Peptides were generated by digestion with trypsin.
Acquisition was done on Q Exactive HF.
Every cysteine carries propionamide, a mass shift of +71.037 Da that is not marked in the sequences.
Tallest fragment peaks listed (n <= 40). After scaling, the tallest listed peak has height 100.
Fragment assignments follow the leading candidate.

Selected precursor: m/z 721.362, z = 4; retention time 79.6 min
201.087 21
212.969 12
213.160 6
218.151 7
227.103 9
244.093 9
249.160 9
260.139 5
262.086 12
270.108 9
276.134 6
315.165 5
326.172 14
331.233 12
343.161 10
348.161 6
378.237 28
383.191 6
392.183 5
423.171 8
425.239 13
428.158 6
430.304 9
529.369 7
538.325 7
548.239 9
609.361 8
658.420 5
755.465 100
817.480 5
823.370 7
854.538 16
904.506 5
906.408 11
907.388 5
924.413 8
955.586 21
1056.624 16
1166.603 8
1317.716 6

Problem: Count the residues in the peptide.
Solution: 26 residues in total.

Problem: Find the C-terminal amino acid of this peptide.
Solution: K (lysine).

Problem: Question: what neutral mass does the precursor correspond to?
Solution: 2881.419 Da, i.e. (m/z − 1.00728) × 4.

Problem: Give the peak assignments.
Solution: [(201.087, "b2+"), (213.160, "internal VI"), (218.151, "y2+"), (227.103, "internal PE"), (244.093, "internal GAD"), (262.086, "internal NM(ox)"), (270.108, "b3-H2O+"), (276.134, "internal FQ"), (326.172, "internal VPE"), (331.233, "y3+"), (343.161, "internal GADV"), (348.161, "internal SIM(ox)"), (378.237, "y7++"), (383.191, "b4-H2O+"), (423.171, "internal M(ox)FQ"), (425.239, "internal VPEV"), (430.304, "y4+"), (529.369, "y5+"), (538.325, "internal PEVVL"), (548.239, "b5+"), (609.361, "internal PEVVLA"), (658.420, "y6+"), (755.465, "y7+"), (823.370, "b7+"), (854.538, "y8+"), (906.408, "b8-H2O+"), (907.388, "b8-NH3+"), (924.413, "b8+"), (955.586, "y9+"), (1056.624, "y10+"), (1317.716, "y12+")]

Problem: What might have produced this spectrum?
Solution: AESIM(ox)FQTWGADVINM(ox)TTVPEVVLAK
Match confidence: 0.99
Also possible: n/a

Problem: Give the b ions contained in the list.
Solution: b2, b5, b7 and b8.

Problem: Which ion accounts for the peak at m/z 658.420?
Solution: Assignment for m/z 658.420: y6+, i.e. the last 6 residues (EVVLAK), charge 1+.

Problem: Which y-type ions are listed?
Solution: y2, y3, y4, y5, y6, y7, y8, y9, y10 and y12.